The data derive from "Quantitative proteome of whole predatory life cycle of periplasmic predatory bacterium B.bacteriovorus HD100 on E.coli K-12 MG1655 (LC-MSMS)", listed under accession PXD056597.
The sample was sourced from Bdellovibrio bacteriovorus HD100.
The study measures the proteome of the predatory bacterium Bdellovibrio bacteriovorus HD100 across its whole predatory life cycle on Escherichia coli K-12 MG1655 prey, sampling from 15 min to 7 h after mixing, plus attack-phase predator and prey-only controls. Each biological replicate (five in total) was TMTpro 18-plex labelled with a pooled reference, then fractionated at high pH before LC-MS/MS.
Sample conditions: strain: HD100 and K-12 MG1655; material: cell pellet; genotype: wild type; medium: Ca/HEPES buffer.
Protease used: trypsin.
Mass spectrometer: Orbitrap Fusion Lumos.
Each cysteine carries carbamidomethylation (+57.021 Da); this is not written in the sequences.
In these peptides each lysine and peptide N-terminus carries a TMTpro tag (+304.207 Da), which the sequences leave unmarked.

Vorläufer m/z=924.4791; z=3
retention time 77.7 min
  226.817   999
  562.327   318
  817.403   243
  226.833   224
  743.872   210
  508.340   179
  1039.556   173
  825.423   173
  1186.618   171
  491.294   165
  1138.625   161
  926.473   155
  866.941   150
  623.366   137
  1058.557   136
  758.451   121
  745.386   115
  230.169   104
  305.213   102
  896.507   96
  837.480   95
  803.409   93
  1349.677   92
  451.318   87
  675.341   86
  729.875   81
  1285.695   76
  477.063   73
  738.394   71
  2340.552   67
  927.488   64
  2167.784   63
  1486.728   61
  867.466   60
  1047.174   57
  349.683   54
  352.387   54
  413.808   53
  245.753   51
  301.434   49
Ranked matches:
1. WAPVGGADQYHFVLTSDDGK (prob. 99%)
Calculated mass: 2770.4212 Da
Matched intensity: 54%
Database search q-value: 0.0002
Annotation:
562.33,b2
817.40,b12^2
743.87,b11^2
508.34,y2
1039.56,y7
825.42,y5
1186.62,b9
491.29,b1
1138.63,y8
926.47,y6
866.94,b13^2
623.37,y3
1058.56,b8
758.45,b4
305.21,cleaved tag
1349.68,b10
451.32,y1
1285.70,y9
738.39,y4
1486.73,b11